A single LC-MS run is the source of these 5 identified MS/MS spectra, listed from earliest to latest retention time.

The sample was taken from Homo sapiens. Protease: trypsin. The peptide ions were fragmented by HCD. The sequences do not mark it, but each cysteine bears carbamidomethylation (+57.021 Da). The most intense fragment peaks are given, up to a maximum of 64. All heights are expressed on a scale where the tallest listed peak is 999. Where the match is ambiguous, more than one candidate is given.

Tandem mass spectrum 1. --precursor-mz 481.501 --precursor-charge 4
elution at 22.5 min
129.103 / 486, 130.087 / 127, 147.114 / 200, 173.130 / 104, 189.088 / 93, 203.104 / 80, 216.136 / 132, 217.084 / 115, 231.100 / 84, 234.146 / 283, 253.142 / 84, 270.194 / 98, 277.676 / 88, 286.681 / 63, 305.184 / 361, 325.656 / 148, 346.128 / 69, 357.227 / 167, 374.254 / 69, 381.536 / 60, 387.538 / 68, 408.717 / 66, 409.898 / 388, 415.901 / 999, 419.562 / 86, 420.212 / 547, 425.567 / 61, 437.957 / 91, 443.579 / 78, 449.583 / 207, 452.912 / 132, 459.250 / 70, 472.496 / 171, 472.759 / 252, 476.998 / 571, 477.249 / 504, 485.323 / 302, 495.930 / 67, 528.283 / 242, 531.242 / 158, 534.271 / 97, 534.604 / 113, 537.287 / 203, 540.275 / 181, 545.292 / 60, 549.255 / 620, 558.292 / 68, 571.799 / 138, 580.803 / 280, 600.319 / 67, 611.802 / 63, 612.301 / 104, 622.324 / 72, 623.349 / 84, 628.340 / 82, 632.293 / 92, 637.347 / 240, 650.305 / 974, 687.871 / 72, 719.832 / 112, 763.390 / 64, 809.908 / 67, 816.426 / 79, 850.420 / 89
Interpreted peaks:
- y1-18, 129.103
- y1-17, 130.087
- y1, 147.114
- internal SE-28, 189.088
- internal TE-28, 203.104
- y2-18, 216.136
- internal SE, 217.084
- internal TE, 231.100
- y2, 234.146
- b2, 270.194
- b5-18(2+), 277.676
- b5(2+), 286.681
- y3, 305.184
- y6(2+), 325.656
- internal TED, 346.128
- b3, 357.227
- b10(3+), 387.538
- b7(2+), 408.717
- y4, 420.212
- prec-18(4+), 476.998
- prec-17(4+), 477.249
- b4, 485.323
- b9-18(2+), 528.283
- y5-18, 531.242
- b9(2+), 537.287
- b14(3+), 540.275
- y5, 549.255
- b10-18(2+), 571.799
- b10(2+), 580.803
- y11(2+), 611.802
- b11-18(2+), 628.340
- y6-18, 632.293
- b11(2+), 637.347
- y6, 650.305
- b12(2+), 687.871
- y13(2+), 719.832
- y7, 763.390
- b14(2+), 809.908
- b7, 816.426
- y8, 850.420
Top candidate: RLSKSEDKESLTEDASK
Confidence: confident, 99%
Backbone bonds with an ion: 14 of 16
Neutral mass: 1921.975 Da
Order taken from the database: R1-L2, K8-E9

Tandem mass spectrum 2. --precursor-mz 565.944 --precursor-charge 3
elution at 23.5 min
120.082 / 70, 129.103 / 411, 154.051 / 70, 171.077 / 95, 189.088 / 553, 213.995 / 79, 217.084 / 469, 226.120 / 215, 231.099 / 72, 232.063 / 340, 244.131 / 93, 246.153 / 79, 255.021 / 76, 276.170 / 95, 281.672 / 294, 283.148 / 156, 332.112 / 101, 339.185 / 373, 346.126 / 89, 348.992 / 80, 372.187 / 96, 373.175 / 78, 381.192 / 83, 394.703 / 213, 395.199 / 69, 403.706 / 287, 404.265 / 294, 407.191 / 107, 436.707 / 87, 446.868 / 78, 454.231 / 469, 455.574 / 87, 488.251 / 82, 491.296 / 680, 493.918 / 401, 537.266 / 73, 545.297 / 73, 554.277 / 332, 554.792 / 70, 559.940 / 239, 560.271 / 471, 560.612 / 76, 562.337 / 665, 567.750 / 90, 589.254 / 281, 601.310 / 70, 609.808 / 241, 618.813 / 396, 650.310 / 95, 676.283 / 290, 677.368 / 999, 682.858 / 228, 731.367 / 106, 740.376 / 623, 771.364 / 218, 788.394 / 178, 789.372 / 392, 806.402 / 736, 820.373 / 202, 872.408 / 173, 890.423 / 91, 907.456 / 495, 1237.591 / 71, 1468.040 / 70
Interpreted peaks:
- a2, 189.088
- b2, 217.084
- internal TE, 231.099
- internal DK, 244.131
- y4(2+), 246.153
- y2, 276.170
- y5(2+), 281.672
- b3, 332.112
- y6(2+), 339.185
- internal TED, 346.126
- internal EDK, 373.175
- y7-18(2+), 394.703
- y7-17(2+), 395.199
- y7(2+), 403.706
- y3, 404.265
- b8-18(2+), 436.707
- y8(2+), 454.231
- y12(3+), 455.574
- y4, 491.296
- y13(3+), 493.918
- prec-18(3+), 559.940
- prec-17(3+), 560.271
- y5, 562.337
- b10(2+), 567.750
- b5, 589.254
- y11-18(2+), 609.808
- y11(2+), 618.813
- b6, 676.283
- y6, 677.368
- y12(2+), 682.858
- y13-18(2+), 731.367
- y13(2+), 740.376
- b7-18, 771.364
- y7-18, 788.394
- b7, 789.372
- y7, 806.402
- b8-18, 872.408
- b8, 890.423
- y8, 907.456
Top candidate: SEDKESLTEDASKTR
Confidence: confident, 99%
Backbone bonds with an ion: 12 of 14
Neutral mass: 1694.810 Da
Order taken from the database: S1-E2, T14-R15

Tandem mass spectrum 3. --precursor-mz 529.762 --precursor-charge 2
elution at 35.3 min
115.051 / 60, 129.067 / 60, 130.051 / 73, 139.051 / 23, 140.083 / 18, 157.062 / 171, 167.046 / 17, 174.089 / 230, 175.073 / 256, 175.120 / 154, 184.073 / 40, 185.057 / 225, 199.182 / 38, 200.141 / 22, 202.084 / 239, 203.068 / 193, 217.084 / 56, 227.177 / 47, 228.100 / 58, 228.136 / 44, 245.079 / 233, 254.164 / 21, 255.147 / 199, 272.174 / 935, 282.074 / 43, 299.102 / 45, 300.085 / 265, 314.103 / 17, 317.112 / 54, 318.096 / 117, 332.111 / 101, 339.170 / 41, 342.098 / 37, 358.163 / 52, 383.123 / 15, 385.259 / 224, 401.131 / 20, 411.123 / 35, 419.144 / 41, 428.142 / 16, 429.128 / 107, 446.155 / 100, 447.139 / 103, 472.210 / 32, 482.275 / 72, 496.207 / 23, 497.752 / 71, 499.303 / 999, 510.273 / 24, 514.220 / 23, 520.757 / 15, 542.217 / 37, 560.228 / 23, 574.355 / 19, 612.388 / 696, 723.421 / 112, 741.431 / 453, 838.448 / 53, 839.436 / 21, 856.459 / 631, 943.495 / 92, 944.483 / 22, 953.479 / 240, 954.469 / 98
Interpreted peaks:
- a2, 175.073
- y1, 175.120
- b2-18, 185.057
- internal IN-28, 200.141
- b2, 203.068
- internal DE-28, 217.084
- internal IN, 228.136
- internal DE, 245.079
- y2-18, 254.164
- y2-17, 255.147
- y2, 272.174
- b3-18, 300.085
- internal SDE-18, 314.103
- b3, 318.096
- internal SDE, 332.111
- internal DEI, 358.163
- y3, 385.259
- a4, 419.144
- b4-18, 429.128
- b4, 447.139
- internal DEIN, 472.210
- y4-17, 482.275
- y4, 499.303
- prec-18(2+), 520.757
- b5-18, 542.217
- b5, 560.228
- y5, 612.388
- y6-18, 723.421
- y6, 741.431
- y7-18, 838.448
- y7-17, 839.436
- y7, 856.459
- y8, 943.495
Top candidate: N[Deamidated]SDEINIPR
Confidence: fairly confident, 85%
Also possible: NSDEINIPR at M+1, doubtful, 15%
A deamidated peptide is hard to tell from a heavier isotope of the unmodified one.
Backbone bonds with an ion: 8 of 8
Neutral mass: 1057.509 Da
Order taken from the database: none

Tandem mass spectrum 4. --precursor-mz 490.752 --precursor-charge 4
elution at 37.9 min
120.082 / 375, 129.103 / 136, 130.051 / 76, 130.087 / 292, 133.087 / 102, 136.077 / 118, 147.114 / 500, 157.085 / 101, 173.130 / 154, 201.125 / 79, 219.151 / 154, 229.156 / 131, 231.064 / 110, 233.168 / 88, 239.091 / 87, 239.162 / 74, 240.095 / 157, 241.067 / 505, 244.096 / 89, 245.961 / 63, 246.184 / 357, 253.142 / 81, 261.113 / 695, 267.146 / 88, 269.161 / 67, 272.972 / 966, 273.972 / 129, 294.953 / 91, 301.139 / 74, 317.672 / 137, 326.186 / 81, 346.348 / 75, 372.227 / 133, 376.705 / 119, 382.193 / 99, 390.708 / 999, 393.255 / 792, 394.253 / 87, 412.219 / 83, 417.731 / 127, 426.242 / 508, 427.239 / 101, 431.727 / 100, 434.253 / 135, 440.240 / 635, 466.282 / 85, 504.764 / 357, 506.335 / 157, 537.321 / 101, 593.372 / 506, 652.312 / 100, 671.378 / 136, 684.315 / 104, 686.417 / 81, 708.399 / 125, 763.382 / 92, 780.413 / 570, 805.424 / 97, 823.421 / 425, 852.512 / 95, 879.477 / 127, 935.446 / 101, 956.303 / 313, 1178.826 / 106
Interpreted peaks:
- imm. F, 120.082
- y1-18, 129.103
- y1-17, 130.087
- y1, 147.114
- internal SI-28, 173.130
- internal SI, 201.125
- y2-17, 229.156
- internal N[Deamidated]D, 231.064
- internal NE, 244.096
- y2, 246.184
- b5(2+), 269.161
- b6-17(2+), 317.672
- b6(2+), 326.186
- b7-17(2+), 382.193
- b7(2+), 390.708
- y3, 393.255
- y7(2+), 412.219
- b8-17(2+), 431.727
- b8(2+), 440.240
- b4, 466.282
- b9(2+), 504.764
- y4, 506.335
- b5, 537.321
- y5, 593.372
- b12(2+), 684.315
- y6, 708.399
- b7-17, 763.382
- b7, 780.413
- y7-18, 805.424
- y7, 823.421
- b8, 879.477
- y8-17, 935.446
Top candidate: KSHIANEVEEN[Deamidated]DSIFVK
Confidence: confident, 99%
Backbone bonds with an ion: 13 of 16
Neutral mass: 1958.979 Da
Order taken from the database: K1-I4

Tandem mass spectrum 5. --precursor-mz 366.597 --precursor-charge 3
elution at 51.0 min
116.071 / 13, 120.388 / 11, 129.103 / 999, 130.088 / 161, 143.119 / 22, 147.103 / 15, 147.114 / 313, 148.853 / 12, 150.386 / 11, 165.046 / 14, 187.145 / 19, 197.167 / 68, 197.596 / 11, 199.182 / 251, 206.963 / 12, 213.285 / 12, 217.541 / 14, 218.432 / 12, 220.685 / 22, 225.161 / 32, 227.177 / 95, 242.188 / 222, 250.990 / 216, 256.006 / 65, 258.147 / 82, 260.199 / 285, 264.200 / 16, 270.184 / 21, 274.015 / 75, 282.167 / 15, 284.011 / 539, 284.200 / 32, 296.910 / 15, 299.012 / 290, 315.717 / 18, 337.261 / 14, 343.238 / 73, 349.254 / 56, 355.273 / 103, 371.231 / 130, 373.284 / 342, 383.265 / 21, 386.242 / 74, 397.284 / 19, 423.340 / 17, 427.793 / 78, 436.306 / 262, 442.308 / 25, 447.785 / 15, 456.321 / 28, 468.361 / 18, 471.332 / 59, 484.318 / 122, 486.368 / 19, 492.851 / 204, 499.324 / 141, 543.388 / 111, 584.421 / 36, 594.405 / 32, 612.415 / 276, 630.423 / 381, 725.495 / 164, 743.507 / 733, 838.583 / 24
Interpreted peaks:
- y1-18, 129.103
- y1-17, 130.088
- y1, 147.114
- y3(2+), 187.145
- a2, 199.182
- b2, 227.177
- y2-18, 242.188
- internal ISG, 258.147
- y2, 260.199
- internal GII, 284.200
- y6(2+), 315.717
- b3-18, 337.261
- b3, 355.273
- internal ISGI, 371.231
- y3, 373.284
- internal KISG, 386.242
- internal GIIL, 397.284
- y8-17(2+), 427.793
- y8(2+), 436.306
- internal LKIS, 442.308
- b4, 468.361
- y4, 486.368
- y9(2+), 492.851
- y5, 543.388
- a6, 584.421
- b6-18, 594.405
- b6, 612.415
- y6, 630.423
- b7, 725.495
- y7, 743.507
- b8, 838.583
Top candidate: LLKISGIILK
Confidence: confident, 99%
Backbone bonds with an ion: 9 of 9
Neutral mass: 1096.769 Da
Order taken from the database: none